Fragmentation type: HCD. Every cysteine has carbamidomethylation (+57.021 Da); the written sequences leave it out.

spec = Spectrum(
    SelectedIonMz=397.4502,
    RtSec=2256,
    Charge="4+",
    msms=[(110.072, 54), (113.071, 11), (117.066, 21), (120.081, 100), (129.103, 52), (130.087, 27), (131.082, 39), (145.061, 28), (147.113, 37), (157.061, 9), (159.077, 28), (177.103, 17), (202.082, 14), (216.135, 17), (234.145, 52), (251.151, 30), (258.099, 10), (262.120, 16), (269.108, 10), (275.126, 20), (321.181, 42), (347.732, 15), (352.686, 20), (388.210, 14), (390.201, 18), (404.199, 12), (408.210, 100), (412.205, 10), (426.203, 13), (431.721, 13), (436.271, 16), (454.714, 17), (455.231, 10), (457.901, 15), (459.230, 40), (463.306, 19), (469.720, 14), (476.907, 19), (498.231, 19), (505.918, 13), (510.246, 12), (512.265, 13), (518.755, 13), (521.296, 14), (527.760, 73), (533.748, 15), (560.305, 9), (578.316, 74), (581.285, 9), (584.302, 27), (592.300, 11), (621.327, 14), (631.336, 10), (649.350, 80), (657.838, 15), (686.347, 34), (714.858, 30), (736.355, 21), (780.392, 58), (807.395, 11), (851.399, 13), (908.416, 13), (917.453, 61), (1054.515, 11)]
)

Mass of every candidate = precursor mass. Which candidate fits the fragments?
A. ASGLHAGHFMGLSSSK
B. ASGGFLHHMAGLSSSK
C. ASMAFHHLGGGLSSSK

Answer: B
The matched b and y ions number 13 for A, 24 for B and 11 for C.

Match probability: 99%
Explained peaks: Imm-H = 110.072 | int SG-28 = 117.066 | Imm-F = 120.081 | y1-18 = 129.103 | y1-17 = 130.087 | a2 = 131.082 | int SG = 145.061 | y1 = 147.113 | b2 = 159.077 | int SGG = 202.082 | y2-18 = 216.135 | y2 = 234.145 | int LH = 251.151 | int GGF = 262.120 | int HM = 269.108 | int HH = 275.126 | y3 = 321.181 | int LHH = 388.210 | y4-18 = 390.201 | b8(2+) = 404.199 | y4 = 408.210 | y13(3+) = 457.901 | y9(2+) = 459.230 | b9(2+) = 469.720 | y14(3+) = 476.907 | y15(3+) = 505.918 | y10-18(2+) = 518.755 | y5 = 521.296 | y10(2+) = 527.760 | b11(2+) = 533.748 | y6-18 = 560.305 | y6 = 578.316 | b12-18(2+) = 581.285 | y11(2+) = 584.302 | y7-18 = 631.336 | y7 = 649.350 | y12(2+) = 657.838 | y13(2+) = 686.347 | y14(2+) = 714.858 | y8 = 780.392 | b8 = 807.395 | y9 = 917.453 | y10 = 1054.515